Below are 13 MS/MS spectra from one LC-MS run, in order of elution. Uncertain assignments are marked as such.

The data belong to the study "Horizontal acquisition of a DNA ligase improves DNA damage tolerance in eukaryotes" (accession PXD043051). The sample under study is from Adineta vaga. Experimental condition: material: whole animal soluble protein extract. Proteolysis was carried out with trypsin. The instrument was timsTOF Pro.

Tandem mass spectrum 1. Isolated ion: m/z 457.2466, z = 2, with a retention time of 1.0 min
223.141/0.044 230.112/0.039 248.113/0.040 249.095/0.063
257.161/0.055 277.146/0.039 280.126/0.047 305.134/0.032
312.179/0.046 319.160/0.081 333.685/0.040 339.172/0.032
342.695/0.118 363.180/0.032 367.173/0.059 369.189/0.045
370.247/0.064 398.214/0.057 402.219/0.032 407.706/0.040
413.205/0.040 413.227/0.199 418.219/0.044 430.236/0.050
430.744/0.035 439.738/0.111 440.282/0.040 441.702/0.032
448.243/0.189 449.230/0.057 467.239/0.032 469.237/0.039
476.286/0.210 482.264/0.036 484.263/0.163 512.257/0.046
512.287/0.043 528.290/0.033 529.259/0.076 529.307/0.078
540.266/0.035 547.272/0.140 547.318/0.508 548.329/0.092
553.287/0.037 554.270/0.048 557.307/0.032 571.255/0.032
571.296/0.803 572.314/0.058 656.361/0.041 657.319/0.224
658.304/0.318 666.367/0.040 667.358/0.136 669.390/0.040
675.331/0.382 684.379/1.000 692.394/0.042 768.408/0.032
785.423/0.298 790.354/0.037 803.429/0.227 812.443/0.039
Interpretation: TQHATLSR 50%
Labelled peaks: 230.11 b2, 333.69 y6-H2O(2+), 339.17 a3, 342.70 y6(2+), 367.17 b3, 398.21 y7-NH3(2+), 448.24 p-H2O(2+), 476.29 y4, 529.31 y5-H2O, 547.32 y5, 666.37 y6-H2O, 667.36 y6-NH3, 684.38 y6, 812.44 y7

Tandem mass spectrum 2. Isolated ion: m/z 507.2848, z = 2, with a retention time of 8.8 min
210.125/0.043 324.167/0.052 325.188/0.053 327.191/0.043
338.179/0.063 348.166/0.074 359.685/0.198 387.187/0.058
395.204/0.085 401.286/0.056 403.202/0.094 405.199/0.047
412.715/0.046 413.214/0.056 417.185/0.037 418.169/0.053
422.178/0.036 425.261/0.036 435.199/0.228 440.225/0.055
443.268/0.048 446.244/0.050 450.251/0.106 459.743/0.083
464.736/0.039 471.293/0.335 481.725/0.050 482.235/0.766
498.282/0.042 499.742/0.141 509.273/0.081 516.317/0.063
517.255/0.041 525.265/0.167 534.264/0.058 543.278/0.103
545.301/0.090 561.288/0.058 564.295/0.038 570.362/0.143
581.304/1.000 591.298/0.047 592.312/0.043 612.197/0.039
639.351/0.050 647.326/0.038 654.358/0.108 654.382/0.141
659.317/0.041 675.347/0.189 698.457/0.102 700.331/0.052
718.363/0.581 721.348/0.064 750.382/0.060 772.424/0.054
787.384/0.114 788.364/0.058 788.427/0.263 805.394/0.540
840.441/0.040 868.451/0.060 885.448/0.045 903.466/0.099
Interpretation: EGEKVPQVK 60%
Labelled peaks: 471.29 y4, 498.28 p-H2O(2+), 525.27 b5-H2O, 543.28 b5, 570.36 y5, 698.46 y6, 750.38 b7-H2O

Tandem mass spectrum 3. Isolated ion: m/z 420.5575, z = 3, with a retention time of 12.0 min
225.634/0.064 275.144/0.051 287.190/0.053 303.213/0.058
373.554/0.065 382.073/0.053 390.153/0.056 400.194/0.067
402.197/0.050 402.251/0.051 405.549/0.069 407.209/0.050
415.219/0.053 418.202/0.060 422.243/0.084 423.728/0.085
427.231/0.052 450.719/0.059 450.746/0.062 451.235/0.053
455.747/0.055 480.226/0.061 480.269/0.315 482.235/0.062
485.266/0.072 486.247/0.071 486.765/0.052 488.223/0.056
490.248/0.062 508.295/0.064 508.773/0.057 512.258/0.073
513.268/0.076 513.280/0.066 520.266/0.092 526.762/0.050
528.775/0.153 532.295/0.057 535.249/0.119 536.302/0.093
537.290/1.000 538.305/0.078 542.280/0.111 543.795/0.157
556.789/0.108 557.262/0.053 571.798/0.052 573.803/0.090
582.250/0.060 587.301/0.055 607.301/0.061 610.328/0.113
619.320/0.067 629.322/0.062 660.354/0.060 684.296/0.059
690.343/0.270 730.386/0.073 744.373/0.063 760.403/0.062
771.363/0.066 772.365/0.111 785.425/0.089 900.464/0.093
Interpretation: WNLREEEKR 80%
Labelled peaks: 303.21 y2, 423.73 y6(2+), 480.27 y7(2+), 513.28 int. NLRE, 528.78 y8-NH3(2+), 537.29 y8(2+), 690.34 y5

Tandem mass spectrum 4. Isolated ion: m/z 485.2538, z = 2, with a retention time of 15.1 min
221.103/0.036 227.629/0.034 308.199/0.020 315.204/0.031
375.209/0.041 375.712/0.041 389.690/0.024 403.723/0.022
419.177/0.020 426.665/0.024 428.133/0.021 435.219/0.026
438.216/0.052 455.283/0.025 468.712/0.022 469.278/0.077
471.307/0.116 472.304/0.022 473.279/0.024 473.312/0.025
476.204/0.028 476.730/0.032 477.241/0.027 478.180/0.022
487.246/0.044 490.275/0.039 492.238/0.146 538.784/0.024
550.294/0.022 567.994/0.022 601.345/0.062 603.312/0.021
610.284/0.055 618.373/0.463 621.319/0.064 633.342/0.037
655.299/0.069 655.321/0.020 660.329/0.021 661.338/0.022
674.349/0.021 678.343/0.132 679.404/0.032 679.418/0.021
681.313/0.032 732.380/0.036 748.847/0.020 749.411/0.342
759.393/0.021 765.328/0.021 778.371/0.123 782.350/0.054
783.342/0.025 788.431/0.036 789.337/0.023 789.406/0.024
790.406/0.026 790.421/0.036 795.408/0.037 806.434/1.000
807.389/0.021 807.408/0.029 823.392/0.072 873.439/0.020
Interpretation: YGMFRPAK 95%
Modifications: none; Matched intensity: 60%; Residues whose order the peaks leave open: P6-A7
Labelled peaks: 315.20 y3, 375.21 y6(2+), 403.72 y7(2+), 435.22 int. MFR, 471.31 y4, 476.73 p-NH3(2+), 492.24 int. GMFR, 601.35 y5-NH3, 618.37 y5, 655.30 b5, 732.38 y6-NH3, 749.41 y6, 789.41 y7-NH3, 806.43 y7, 823.39 b7

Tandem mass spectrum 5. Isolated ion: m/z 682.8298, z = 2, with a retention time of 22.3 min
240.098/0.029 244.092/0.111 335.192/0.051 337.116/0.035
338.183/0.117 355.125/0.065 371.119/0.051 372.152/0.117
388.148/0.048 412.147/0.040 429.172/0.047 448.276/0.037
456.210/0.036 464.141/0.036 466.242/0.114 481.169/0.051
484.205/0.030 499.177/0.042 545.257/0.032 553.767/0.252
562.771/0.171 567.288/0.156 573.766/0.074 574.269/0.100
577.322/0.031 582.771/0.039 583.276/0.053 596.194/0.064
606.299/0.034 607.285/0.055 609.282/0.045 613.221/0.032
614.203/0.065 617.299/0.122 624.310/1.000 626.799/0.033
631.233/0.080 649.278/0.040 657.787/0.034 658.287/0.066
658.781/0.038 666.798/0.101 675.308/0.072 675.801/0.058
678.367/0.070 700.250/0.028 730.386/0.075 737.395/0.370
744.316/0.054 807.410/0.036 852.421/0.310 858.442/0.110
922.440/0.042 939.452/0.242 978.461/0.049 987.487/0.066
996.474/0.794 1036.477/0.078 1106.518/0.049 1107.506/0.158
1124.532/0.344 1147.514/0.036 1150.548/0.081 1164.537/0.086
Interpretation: SIQNDETEISTK 90%
Modifications: none; Matched intensity: 11%; Residues whose order the peaks leave open: S1-I2, S10-K12
Labelled peaks: 335.19 y3, 448.28 y4, 573.77 y10-H2O(2+), 574.27 y10-H2O(2+) 13C, 577.32 y5, 582.77 y10(2+), 583.28 y10(2+) 13C, 678.37 y6, 807.41 y7, 922.44 y8, 1036.48 y9, 1147.51 y10-NH3, 1164.54 y10

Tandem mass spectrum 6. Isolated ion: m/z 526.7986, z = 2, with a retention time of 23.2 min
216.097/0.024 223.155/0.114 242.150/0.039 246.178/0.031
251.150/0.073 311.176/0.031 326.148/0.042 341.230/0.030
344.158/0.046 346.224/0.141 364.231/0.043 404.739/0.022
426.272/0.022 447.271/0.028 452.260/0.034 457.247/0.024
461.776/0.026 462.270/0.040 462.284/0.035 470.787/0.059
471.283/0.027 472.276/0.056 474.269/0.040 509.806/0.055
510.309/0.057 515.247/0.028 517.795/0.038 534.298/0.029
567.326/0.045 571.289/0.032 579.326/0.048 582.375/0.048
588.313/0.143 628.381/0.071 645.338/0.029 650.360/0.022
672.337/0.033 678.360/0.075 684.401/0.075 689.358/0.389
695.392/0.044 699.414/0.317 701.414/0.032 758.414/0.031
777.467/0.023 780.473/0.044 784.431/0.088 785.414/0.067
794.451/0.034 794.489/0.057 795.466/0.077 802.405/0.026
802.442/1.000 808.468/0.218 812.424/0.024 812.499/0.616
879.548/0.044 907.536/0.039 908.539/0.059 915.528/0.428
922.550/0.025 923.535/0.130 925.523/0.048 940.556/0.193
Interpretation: HLLTNLGER 95%
Modifications: none; Matched intensity: 47%; Residues whose order the peaks leave open: L6-R9
Labelled peaks: 216.10 int. TN, 223.16 a2, 251.15 b2, 344.16 y3-NH3, 346.22 b3-H2O, 364.23 b3, 447.27 b4-H2O, 474.27 y4, 517.80 p-H2O(2+), 571.29 y5-NH3, 579.33 b5, 588.31 y5, 672.34 y6-NH3, 689.36 y6, 784.43 y7-H2O, 785.41 y7-NH3, 802.44 y7, 915.53 y8

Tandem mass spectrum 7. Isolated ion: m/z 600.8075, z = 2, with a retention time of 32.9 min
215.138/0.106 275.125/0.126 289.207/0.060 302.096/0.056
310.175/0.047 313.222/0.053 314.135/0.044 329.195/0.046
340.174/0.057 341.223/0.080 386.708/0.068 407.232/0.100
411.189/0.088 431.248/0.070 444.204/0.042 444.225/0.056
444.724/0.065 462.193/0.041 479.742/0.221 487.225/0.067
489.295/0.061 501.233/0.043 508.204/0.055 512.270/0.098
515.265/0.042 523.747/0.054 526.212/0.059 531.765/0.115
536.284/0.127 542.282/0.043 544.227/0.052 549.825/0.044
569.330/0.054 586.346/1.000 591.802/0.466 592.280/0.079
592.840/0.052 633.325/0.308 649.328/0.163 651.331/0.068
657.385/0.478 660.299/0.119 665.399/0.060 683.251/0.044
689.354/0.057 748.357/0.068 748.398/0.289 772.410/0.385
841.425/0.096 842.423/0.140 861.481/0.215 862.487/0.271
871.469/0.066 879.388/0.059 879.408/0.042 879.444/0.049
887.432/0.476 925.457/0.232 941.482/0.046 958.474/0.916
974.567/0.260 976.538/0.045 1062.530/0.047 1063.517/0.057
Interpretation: ELADDAPWKR 98%
Modifications: none; Matched intensity: 52%; Residues whose order the peaks leave open: W8-R10
Labelled peaks: 215.14 a2, 302.10 int. ADD, 329.20 y5(2+), 386.71 y6(2+), 411.19 b4-H2O, 444.23 y7(2+), 479.74 y8(2+), 489.30 y3, 526.21 b5-H2O, 536.28 y9(2+), 544.23 b5, 586.35 y4, 591.80 p-H2O(2+), 657.39 y5, 772.41 y6, 887.43 y7, 958.47 y8

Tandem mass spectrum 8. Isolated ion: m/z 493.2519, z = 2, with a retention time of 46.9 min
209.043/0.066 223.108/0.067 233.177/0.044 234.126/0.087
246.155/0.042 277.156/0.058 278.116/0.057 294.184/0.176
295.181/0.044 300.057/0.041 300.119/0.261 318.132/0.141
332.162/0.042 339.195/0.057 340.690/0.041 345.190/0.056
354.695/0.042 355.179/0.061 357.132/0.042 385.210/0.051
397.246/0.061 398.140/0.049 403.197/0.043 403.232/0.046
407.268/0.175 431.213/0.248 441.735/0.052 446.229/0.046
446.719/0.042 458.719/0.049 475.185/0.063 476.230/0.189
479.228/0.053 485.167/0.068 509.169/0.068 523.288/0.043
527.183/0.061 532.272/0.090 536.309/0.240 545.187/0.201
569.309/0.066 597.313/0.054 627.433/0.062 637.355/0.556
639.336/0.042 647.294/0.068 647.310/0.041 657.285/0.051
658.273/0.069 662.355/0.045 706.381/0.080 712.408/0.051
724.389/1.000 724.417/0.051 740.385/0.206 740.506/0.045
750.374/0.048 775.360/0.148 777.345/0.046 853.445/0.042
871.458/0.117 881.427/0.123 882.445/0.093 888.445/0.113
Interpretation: NFSTELFK 98%
Modifications: none; Matched intensity: 48%; Residues whose order the peaks leave open: F7-K8
Labelled peaks: 234.13 a2, 277.16 y2-NH3, 294.18 y2, 300.12 int. STE-H2O, 318.13 int. STE, 407.27 y3, 431.21 int. STEL, 536.31 y4, 637.36 y5, 706.38 y6-H2O, 724.39 y6, 853.45 y7-H2O, 871.46 y7

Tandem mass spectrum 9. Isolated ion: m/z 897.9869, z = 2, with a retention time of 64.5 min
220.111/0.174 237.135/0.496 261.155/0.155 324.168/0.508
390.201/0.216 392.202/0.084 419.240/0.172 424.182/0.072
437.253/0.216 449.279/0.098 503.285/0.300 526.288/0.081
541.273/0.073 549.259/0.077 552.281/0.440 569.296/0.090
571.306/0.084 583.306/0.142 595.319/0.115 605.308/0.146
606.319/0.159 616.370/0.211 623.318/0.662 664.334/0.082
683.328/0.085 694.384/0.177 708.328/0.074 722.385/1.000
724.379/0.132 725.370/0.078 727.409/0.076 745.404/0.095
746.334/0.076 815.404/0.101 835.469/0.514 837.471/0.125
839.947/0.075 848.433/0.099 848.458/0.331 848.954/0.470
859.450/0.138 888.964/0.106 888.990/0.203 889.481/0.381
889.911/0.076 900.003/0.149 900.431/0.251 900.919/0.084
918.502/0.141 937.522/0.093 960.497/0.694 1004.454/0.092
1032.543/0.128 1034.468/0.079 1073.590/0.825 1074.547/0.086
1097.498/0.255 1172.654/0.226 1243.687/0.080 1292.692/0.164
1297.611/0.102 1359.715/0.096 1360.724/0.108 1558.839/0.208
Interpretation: no peptide assigned

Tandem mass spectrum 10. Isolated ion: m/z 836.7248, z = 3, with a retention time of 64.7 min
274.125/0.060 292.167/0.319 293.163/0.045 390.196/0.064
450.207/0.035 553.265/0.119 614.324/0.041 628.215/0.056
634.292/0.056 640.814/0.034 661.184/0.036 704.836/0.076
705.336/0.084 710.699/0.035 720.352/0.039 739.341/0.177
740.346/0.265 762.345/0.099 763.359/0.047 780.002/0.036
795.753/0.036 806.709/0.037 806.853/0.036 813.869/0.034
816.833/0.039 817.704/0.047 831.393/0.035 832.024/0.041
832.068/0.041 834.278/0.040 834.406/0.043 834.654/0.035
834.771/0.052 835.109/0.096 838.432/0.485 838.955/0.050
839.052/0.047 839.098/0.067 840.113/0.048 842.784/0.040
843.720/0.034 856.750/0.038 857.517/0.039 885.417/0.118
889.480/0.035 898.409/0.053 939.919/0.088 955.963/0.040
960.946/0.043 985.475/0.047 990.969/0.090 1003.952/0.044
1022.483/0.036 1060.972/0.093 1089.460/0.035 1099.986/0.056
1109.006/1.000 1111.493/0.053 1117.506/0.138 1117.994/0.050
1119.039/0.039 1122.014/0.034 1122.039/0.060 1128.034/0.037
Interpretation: unidentified

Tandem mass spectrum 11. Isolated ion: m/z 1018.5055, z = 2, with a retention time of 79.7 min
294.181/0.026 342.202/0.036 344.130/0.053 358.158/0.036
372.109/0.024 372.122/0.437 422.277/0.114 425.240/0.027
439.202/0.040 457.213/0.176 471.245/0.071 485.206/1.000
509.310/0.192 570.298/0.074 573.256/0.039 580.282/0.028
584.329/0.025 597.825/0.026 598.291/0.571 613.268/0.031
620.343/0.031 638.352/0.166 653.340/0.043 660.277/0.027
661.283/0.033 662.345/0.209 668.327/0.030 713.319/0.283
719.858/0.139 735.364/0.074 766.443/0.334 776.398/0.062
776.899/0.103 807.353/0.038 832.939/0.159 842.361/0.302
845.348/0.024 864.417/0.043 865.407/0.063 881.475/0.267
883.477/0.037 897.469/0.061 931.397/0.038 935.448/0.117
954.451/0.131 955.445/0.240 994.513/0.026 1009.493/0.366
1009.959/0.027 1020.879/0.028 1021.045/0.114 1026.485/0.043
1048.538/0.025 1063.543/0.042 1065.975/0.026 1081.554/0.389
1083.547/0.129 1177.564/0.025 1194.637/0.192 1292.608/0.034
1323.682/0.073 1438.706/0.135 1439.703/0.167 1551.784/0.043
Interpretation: not identified

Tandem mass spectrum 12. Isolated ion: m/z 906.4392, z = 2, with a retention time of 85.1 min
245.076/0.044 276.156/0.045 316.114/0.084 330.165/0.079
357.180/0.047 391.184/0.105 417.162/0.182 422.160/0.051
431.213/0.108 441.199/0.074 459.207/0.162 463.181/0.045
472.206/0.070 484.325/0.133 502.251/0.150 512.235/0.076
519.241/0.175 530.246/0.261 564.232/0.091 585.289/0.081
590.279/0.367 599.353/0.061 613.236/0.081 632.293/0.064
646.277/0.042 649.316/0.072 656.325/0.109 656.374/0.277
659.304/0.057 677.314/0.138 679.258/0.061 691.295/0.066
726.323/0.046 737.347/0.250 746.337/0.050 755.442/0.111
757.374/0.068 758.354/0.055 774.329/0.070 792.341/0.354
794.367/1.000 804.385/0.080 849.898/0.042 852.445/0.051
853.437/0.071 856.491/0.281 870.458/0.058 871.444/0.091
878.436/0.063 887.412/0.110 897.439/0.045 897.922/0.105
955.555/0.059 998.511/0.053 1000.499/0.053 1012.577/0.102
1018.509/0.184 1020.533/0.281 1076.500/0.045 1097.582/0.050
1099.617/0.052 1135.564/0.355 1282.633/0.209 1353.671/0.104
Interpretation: none found
Part of the spectrum fits: LENDLATIQVYEETSGVTVGDPVLR (3+, m/z 906.80): 357.18 b3, 472.21 b4, 484.33 y4, 585.29 b5, 599.35 y5, 656.33 b6, 656.37 y6, 755.44 y7, 757.37 b7, 856.49 y8, 870.46 b8, 955.56 y9, 998.51 b9, 1012.58 y10, 1097.58 b10, 1099.62 y11

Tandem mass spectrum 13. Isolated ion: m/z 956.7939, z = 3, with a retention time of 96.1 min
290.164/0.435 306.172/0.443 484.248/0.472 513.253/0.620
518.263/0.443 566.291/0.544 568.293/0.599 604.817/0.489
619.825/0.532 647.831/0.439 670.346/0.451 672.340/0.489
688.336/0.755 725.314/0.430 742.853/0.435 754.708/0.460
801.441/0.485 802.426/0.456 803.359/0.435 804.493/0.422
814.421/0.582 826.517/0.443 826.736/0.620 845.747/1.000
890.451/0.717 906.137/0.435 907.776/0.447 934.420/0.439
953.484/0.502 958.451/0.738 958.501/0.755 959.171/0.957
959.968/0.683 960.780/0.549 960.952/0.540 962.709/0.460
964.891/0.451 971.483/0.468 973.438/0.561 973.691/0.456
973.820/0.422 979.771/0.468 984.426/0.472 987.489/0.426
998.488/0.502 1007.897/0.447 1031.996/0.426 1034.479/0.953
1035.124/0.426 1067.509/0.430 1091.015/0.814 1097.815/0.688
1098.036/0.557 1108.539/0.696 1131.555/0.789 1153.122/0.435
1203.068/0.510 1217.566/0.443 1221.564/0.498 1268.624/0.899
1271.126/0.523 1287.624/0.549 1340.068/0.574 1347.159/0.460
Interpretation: FWGPSILFVDDTDIMPHNIM(+15.99)FASAK 60%
Labelled peaks: 566.29 y10(2+), 670.35 b6-H2O, 688.34 b6, 801.44 b7, 826.74 y22(3+), 845.75 y23(3+), 907.78 y24(3+), 960.95 y17(2+), 1034.48 y18(2+), 1091.02 y19(2+), 1131.56 y10